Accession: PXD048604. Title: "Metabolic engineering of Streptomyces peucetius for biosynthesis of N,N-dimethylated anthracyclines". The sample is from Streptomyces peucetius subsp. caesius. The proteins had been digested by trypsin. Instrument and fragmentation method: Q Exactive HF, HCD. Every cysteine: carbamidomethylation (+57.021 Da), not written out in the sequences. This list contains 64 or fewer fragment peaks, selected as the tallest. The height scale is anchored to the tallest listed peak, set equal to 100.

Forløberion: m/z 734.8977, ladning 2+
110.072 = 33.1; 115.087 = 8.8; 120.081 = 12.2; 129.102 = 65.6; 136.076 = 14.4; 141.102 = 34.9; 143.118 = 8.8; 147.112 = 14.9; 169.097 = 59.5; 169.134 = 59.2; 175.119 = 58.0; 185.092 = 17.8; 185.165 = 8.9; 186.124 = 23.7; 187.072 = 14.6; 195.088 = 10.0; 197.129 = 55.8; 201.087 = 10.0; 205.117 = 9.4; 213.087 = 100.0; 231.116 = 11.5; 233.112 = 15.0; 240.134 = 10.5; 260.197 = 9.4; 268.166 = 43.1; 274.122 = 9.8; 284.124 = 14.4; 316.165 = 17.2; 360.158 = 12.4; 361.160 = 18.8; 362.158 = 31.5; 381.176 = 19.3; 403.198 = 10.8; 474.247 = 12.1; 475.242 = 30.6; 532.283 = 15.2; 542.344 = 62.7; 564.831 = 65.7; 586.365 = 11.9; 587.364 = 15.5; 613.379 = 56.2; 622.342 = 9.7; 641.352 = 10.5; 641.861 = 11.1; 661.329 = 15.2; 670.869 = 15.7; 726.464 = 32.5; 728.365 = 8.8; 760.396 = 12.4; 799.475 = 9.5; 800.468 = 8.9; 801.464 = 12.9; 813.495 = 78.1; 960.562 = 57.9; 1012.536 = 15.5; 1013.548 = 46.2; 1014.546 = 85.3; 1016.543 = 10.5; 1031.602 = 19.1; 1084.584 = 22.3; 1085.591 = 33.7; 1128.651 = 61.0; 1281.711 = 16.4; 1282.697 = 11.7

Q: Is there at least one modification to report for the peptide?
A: No, none.

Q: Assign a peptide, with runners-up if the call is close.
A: GAPDPAFSLAPAAKR
Confidence in the match: near certain, 99%

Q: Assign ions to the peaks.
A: 175.119 = y1; 542.344 = y5; 613.379 = y6; 726.464 = y7; 813.495 = y8; 960.562 = y9; 1031.602 = y10; 1128.651 = y11; 564.831 = y11^2; 622.342 = y12^2; 670.869 = y13^2; 240.134 = APA internal; 284.124 = APD internal; 316.165 = PAF internal; 381.176 = APDP internal; 403.198 = PAFS internal; 120.081 = imm(F)

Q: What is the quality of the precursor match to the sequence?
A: The calculated m/z is 734.8990, so the error is -1.7 ppm.